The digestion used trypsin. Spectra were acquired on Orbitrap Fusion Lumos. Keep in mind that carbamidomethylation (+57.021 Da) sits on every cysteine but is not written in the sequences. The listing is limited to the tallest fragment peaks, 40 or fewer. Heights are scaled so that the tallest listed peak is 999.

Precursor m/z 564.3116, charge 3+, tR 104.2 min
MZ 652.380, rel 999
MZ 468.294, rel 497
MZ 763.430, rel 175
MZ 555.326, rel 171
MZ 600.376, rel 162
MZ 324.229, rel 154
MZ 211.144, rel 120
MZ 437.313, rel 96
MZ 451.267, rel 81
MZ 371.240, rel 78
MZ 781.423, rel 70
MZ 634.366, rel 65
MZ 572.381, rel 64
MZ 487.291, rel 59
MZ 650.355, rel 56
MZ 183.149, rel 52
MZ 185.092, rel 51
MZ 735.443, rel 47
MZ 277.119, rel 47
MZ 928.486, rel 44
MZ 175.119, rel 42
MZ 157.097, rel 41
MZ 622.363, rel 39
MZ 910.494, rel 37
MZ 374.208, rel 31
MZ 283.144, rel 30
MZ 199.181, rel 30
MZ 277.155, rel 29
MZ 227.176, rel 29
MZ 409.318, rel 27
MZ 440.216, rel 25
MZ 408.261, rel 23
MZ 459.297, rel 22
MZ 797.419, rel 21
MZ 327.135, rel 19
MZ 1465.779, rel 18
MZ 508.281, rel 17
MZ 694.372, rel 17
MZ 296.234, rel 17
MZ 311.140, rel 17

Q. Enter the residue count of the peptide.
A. A total of 14 residues.

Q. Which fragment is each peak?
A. 175.119 y(1), 371.240 y(3), 468.294 y(4), 555.326 y(5), 652.380 y(6), 781.423 y(7), 928.486 y(8), 211.144 b(2), 324.229 b(3), 437.313 b(4), 600.376 b(5), 451.267 y(4)-NH3, 634.366 y(6)-H2O, 183.149 a(2), 296.234 a(3), 409.318 a(4), 572.381 a(5), 157.097 internal-PS-CO, 185.092 internal-PS, 199.181 internal-LI-CO, 227.176 internal-LI, 277.119 internal-FE, 277.155 internal-LY, 283.144 internal-YF-CO, 311.140 internal-YF, 327.135 internal-YY, 440.216 internal-LYY

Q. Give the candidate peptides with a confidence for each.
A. PLILYYFEPSPPVR, 0.99

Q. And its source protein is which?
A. Uncharacterized protein (g.39059, A0A1B6EJ08, Cuerna arida), residues 41 to 54; the same sequence is also encoded elsewhere (other genes: 1).

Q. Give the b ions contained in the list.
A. b2, b3, b4 and b5.

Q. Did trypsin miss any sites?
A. Missed sites: 0.